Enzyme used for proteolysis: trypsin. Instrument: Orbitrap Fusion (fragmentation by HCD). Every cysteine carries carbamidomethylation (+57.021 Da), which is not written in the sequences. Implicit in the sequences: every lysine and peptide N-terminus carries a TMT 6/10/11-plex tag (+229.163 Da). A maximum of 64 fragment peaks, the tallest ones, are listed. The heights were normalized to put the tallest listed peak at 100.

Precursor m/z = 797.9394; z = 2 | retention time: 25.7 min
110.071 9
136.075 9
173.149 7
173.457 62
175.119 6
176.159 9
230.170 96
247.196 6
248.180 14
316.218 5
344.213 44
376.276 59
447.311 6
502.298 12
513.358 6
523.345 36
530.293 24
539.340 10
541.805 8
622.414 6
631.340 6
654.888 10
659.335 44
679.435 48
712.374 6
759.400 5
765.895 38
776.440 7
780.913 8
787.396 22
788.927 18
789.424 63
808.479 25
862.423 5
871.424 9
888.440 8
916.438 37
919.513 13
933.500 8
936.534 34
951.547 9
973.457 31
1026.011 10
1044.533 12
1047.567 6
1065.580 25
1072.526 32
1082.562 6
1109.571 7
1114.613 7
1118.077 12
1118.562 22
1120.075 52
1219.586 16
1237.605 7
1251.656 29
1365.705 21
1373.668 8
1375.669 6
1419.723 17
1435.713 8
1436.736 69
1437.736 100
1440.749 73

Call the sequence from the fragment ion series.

The precursor at m/z 797.9394, charge 2+, has a neutral mass of 1593.864 Da.

y series, read from the C-terminus, starting from water plus a proton (19.018):
y1 376.276: +357.258 = K(+229.16)
y2 523.345: +147.069 = F
y3 622.414: +99.069 = V
y4 679.435: +57.021 = G
y5 808.479: +129.044 = E
y6 936.534: +128.055 = Q
y7 1065.580: +129.046 = E
y8 1251.656: +186.076 = W
What remains between the final y ion and the whole peptide (MH+)? 343.22 = N with the terminal +229.16

Start at 1.007 (a proton) and follow the b series from the N-terminus:
b1 344.213: +343.206 = N with the terminal +229.16
b2 530.293: +186.080 = W
b3 659.335: +129.042 = E
b4 787.396: +128.061 = Q
b5 916.438: +129.042 = E
b6 973.457: +57.019 = G
b7 1072.526: +99.069 = V
b8 1219.586: +147.060 = F
Last b ion to whole peptide (MH+, less water): 357.27 = K(+229.16)

The peptide comes out as NWEQEGVFK, calculated mass 1593.856 Da.

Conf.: very high, 99%
Ion assignments: whole tag = 230.17, p-17^2 = 789.42, y1 = 376.28, y4 = 679.44, b1 = 344.21, b3 = 659.34, b5 = 916.44, y2 = 523.35, y6 = 936.53, b7 = 1072.53, b6 = 973.46, y8 = 1251.66, y7 = 1065.58, y5 = 808.48, b2 = 530.29, b4 = 787.40, p-18^2 = 788.93, b8 = 1219.59, y6-17 = 919.51, a2 = 502.30, a7 = 1044.53, a5 = 888.44, a3 = 631.34, y3 = 622.41, y7-18 = 1047.57, a1 = 316.22, a4 = 759.40